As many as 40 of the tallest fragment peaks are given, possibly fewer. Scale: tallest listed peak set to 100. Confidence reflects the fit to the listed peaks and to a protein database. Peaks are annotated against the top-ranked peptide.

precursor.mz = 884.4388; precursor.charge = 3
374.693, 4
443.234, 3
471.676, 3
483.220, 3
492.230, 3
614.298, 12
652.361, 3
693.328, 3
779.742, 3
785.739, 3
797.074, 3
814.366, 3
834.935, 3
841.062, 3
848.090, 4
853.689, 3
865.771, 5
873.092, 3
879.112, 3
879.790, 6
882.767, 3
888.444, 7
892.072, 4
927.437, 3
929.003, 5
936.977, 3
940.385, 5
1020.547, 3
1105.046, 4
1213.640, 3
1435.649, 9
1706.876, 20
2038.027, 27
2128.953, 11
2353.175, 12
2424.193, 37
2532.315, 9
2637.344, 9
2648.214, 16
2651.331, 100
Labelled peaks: 1706.876 (y16), 2038.027 (y19), 1105.046 (y21^2), 2353.175 (y23), 2424.193 (y24), 443.234 (b5), 614.298 (b7), 927.437 (b10-18), 2651.331 (prec)
Top candidate: (cam)-GLAGSGNPAYPGGPFFNPLGFGKDEK, 0.35

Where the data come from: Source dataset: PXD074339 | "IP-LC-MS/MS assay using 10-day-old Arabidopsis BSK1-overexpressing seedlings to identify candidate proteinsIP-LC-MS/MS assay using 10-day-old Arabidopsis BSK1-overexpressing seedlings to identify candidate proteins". Biological source: Arabidopsis thaliana. Recorded for this sample: material: seedlings; time: 10 days; extract: anti-GFP immunoprecipitation. Proteins were digested with trypsin. Precursors were fragmented using CID; instrument: timsTOF Pro.